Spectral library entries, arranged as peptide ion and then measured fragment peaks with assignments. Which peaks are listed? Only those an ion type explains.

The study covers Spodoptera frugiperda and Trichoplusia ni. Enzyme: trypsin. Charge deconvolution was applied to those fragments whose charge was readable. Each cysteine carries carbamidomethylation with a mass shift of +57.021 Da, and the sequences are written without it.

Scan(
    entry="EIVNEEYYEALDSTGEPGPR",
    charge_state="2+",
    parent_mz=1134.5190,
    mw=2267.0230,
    peaks=[
    (136.08, 12, "Imm-Y"),
    (175.12, 6, "y1"),
    (214.12, 17, "internal VN"),
    (215.14, 36, "a2"),
    (225.12, 6, "b2-H2O"),
    (226.08, 7, "internal NE-H2O"),
    (243.13, 29, "b2"),
    (244.09, 27, "internal NE"),
    (259.09, 7, "internal EE"),
    (293.11, 10, "internal EY"),
    (324.19, 10, "b3-H2O"),
    (342.20, 7, "b3"),
    (343.16, 12, "internal VNE"),
    (355.12, 6, "internal NEE-H2O"),
    (373.14, 27, "internal NEE"),
    (409.22, 22, "y4-NH3"),
    (426.25, 100, "y4"),
    (456.24, 5, "b4"),
    (472.20, 10, "internal VNEE"),
    (536.20, 8, "internal NEEY"),
    (555.29, 6, "y5"),
    (567.28, 11, "b5-H2O"),
    (585.29, 9, "b5"),
    (612.31, 15, "y6"),
    (713.36, 8, "y7"),
    (800.39, 56, "y8"),
    (915.42, 44, "y9"),
    (1028.50, 36, "y10"),
    (1099.54, 55, "y11"),
    (1210.57, 10, "y12-H2O"),
    (1228.58, 47, "y12"),
    (1391.64, 63, "y13"),
    (1554.71, 42, "y14"),
    (1683.74, 19, "y15"),
    (1926.84, 8, "y17")
]
)
Conf.: 99%

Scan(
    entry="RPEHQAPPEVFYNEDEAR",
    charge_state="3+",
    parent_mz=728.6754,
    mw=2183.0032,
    peaks=[
    (120.08, 13, "Imm-F"),
    (136.08, 20, "Imm-Y"),
    (175.12, 11, "y1"),
    (246.16, 11, "y2"),
    (297.16, 100, "internal QAP"),
    (375.20, 13, "y3"),
    (520.26, 12, "b4"),
    (648.32, 11, "b5"),
    (691.36, 30, "a6"),
    (719.36, 76, "b6"),
    (816.41, 14, "b7"),
    (896.37, 26, "y7"),
    (1014.51, 7, "a9"),
    (1042.51, 26, "b9"),
    (1043.44, 27, "y8"),
    (1141.58, 10, "b10"),
    (1142.51, 13, "y9"),
    (1368.61, 22, "y11")
]
)
Conf.: 99%

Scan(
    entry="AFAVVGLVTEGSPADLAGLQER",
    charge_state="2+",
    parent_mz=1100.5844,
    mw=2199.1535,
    peaks=[
    (120.08, 13, "Imm-F"),
    (143.12, 11, "internal AV-CO"),
    (171.11, 12, "internal AV"),
    (175.12, 23, "y1"),
    (191.12, 13, "a2"),
    (219.11, 50, "b2"),
    (229.12, 10, "internal DL"),
    (270.18, 22, "internal AVV"),
    (290.15, 100, "b3"),
    (304.16, 9, "y2"),
    (318.18, 19, "internal FAV"),
    (327.20, 11, "internal AVVG"),
    (361.22, 30, "a4"),
    (389.22, 50, "b4"),
    (432.22, 13, "y3"),
    (488.29, 15, "b5"),
    (545.31, 20, "b6"),
    (602.32, 18, "y5"),
    (658.39, 18, "b7"),
    (673.36, 12, "y6"),
    (786.45, 49, "y7"),
    (1069.56, 45, "y10"),
    (1156.59, 14, "y11"),
    (1213.62, 48, "y12"),
    (1342.66, 16, "y13"),
    (1443.70, 52, "y14"),
    (1542.77, 26, "y15"),
    (1712.88, 25, "y17"),
    (1811.95, 9, "y18")
]
)
Conf.: 99%